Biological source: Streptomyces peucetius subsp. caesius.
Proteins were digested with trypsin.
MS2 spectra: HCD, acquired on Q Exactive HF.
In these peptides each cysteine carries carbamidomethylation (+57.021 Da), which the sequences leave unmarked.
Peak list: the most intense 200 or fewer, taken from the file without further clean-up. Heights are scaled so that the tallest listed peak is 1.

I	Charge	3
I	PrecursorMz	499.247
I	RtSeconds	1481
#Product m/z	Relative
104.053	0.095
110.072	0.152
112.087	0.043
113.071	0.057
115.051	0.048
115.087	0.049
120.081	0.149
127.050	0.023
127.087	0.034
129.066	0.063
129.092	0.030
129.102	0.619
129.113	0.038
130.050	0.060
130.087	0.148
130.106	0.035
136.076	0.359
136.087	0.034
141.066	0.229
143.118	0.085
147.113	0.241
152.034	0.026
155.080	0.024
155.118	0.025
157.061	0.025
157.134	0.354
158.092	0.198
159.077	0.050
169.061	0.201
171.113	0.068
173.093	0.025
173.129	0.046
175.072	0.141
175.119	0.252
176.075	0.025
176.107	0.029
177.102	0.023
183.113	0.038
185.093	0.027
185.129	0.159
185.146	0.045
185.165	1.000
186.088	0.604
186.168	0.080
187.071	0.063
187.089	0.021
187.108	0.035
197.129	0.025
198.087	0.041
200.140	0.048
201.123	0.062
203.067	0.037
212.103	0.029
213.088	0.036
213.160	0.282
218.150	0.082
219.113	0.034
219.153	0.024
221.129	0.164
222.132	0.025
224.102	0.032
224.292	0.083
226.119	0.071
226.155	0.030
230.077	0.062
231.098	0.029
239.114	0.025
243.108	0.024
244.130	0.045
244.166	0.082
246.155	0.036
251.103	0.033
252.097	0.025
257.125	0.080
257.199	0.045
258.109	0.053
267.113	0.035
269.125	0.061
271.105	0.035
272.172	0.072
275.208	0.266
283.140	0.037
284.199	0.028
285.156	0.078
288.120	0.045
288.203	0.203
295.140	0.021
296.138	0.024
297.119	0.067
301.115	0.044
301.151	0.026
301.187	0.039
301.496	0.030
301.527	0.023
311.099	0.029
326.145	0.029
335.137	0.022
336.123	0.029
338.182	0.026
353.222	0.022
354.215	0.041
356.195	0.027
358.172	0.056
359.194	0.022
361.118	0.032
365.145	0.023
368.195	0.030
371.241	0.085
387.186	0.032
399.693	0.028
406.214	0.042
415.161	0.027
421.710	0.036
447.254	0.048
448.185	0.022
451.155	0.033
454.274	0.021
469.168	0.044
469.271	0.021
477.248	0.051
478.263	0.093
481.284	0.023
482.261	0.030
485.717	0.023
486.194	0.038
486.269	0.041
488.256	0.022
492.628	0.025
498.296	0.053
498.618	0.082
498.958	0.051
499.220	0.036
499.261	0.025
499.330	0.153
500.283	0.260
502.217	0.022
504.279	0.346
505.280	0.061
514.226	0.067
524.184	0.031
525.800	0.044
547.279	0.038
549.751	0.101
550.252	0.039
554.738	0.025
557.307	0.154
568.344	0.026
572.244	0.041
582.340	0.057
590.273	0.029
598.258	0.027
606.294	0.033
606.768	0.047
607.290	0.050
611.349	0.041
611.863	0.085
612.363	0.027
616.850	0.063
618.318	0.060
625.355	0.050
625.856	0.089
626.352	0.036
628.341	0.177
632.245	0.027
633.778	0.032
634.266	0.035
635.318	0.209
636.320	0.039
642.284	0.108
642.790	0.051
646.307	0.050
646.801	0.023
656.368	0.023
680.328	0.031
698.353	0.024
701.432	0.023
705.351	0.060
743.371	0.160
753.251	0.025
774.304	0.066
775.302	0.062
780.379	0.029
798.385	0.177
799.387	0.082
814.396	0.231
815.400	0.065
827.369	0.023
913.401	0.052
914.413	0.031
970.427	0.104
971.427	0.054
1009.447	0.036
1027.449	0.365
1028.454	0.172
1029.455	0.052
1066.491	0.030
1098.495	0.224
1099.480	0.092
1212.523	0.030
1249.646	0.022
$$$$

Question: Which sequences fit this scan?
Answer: IVANAGGDYMGGDKK (99%)

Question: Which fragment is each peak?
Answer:
147.11	y1
275.21	y2
447.25	y4
504.28	y5
635.32	y6
798.39	y7
399.69	y7(2+)
913.40	y8
970.43	y9
485.72	y9(2+)
1027.45	y10
514.23	y10(2+)
1098.50	y11
549.75	y11(2+)
1212.52	y12
606.77	y12(2+)
642.28	y13(2+)
213.16	b2
284.20	b3
469.27	b5
698.35	b8
129.10	y1-H2O
130.09	y1-NH3
257.20	y2-H2O
187.11	y3-NH3(2+)
486.27	y5-H2O
244.13	y5-NH3(2+)
780.38	y7-H2O
1009.45	y10-H2O
598.26	y12-NH3(2+)
633.78	y13-NH3(2+)
680.33	b8-H2O
185.17	a2
186.09	int. AGG
230.08	int. GGD
243.11	int. NAG
257.13	int. ANA
285.16	int. VAN
301.12	int. AGGD
301.15	int. GDK
356.20	int. VANA
358.17	int. GGDK
361.12	int. MGGD
104.05	immonium M
136.08	immonium Y
186.17	a2 13C
187.09	int. AGG 13C
505.28	y5 13C
550.25	y11(2+) 13C
636.32	y6 13C
642.79	y13(2+) 13C
799.39	y7 13C
971.43	y9 13C
1028.45	y10 13C
1029.46	y10 13C2

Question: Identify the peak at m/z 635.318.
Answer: m/z 635.318 represents y6, namely the last 6 residues (MGGDKK), charge 1+.

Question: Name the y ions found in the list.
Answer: y1, y2, y4, y5, y6, y7, y8, y9, y10, y11, y12 and y13.

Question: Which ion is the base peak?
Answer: Identity of m/z 185.165: a2 - the first 2 residues (IV), charge 1+, minus CO.